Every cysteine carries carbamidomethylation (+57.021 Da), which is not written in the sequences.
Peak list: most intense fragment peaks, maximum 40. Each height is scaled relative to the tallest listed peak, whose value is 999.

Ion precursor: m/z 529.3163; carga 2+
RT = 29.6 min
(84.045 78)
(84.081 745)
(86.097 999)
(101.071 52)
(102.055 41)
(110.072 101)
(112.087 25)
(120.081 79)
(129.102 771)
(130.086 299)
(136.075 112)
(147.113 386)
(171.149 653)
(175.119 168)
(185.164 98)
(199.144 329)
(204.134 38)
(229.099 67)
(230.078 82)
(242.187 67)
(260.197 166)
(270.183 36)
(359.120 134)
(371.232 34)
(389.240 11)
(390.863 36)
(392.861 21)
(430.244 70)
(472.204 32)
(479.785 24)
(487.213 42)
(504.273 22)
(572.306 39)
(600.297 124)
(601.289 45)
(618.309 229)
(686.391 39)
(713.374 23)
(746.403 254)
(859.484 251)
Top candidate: VVIKNDEIK
Confidence: 0.99
Bond coverage: 8 of 8; Residues whose order the peaks leave open: none
Ion assignments:
(84.045 78) "immonium E-18"
(84.081 745) "immonium K-17"
(86.097 999) "immonium L/I"
(101.071 52) "?"
(102.055 41) "immonium E"
(110.072 101) "?"
(112.087 25) "?"
(120.081 79) "?"
(129.102 771) "y1-18"
(130.086 299) "y1-17"
(136.075 112) "?"
(147.113 386) "y1"
(171.149 653) "a2"
(175.119 168) "?"
(185.164 98) "?"
(199.144 329) "b2"
(204.134 38) "?"
(229.099 67) "?"
(230.078 82) "ND internal"
(242.187 67) "y2-18"
(260.197 166) "y2"
(270.183 36) "?"
(359.120 134) "NDE internal"
(371.232 34) "y3-18"
(389.240 11) "y3"
(390.863 36) "?"
(392.861 21) "?"
(430.244 70) "y7^2"
(472.204 32) "NDEI internal"
(479.785 24) "y8^2"
(487.213 42) "KNDE internal"
(504.273 22) "y4"
(572.306 39) "?"
(600.297 124) "y5-18"
(601.289 45) "y5-17"
(618.309 229) "y5"
(686.391 39) "?"
(713.374 23) "?"
(746.403 254) "y6"
(859.484 251) "y7"

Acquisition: Sample origin: Arabidopsis thaliana. Proteolysis was carried out with trypsin. Spectrometer: Q Exactive.